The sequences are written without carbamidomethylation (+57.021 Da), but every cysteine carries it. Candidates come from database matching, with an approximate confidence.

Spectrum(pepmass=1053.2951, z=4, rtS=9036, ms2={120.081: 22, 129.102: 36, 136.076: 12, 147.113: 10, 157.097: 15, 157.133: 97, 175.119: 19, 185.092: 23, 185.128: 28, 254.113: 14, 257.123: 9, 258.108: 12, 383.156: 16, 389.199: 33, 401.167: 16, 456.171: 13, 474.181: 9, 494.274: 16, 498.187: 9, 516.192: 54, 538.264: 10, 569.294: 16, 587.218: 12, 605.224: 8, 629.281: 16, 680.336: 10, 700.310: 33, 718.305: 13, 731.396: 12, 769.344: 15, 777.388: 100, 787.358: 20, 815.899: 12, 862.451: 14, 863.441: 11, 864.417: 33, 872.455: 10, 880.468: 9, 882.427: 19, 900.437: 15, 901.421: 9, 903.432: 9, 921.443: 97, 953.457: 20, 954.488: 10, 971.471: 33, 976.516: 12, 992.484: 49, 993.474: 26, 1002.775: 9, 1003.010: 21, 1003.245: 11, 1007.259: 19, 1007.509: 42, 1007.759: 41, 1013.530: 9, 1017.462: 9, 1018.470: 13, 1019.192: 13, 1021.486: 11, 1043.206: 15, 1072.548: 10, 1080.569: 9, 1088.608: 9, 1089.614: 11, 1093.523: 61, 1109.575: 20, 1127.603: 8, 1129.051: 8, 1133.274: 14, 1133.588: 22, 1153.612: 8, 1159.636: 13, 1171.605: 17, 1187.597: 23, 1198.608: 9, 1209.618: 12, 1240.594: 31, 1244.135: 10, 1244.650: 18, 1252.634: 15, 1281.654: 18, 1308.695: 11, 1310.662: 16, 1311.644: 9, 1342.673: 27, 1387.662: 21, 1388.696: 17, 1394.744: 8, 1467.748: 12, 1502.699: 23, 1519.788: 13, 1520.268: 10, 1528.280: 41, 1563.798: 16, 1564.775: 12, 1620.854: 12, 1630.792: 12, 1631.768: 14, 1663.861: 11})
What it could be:
- ALPSSEDLASLAPDLDKITESLSLLKDFFTAGSPGETAFR, 0.99
Chemical formula: C188H297N45O64
Calculated monoisotopic mass: 4209.1369 Da
Error: +3.4 ppm
Share of listed intensity explained: 65%
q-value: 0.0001
Neutral mass: 4209.151 Da
Interpreted peaks: F immonium (120.081), internal-PS-CO (157.097), a2+ (157.133), y1+ (175.119), internal-PS (185.092), b2+ (185.128), y7++ (389.199), internal-PSSE (401.167), y4+ (494.274), internal-PSSED (516.192), y11-H2O++ (538.264), internal-PDLDK (569.294), internal-PSSEDL (629.281), y6+ (680.336), b7+ (700.310), y7+ (777.388), y15++ (815.899), b17++ (862.451), y16-H2O++ (863.441), y8+ (864.417), y16++ (872.455), y9-H2O+ (903.432), y9+ (921.443), b10-H2O+ (953.457), b10+ (971.471), y10+ (992.484), y38++++ (1007.259), y38++++ isotope (1007.509), y38++++ 2nd isotope (1007.759), y28+++ (1019.192), y20++ (1072.548), y30+++ (1080.569), y11+ (1093.523), y31+++ (1109.575), y32+++ (1133.274), y22++ (1187.597), y12+ (1240.594), y23++ (1244.135), b13+ (1252.634), y38+++ (1342.673), y13+ (1387.662), y14+ (1502.699), y28-NH3++ (1519.788), y28++ (1528.280), y29++ (1563.798), y15+ (1630.792), y31++ (1663.861)

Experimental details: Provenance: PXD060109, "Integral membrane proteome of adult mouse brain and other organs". Sample: Mus musculus. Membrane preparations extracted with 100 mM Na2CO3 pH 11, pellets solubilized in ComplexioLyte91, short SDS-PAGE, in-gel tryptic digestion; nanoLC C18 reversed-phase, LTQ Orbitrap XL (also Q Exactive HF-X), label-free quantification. Proteins were cut into peptides with trypsin.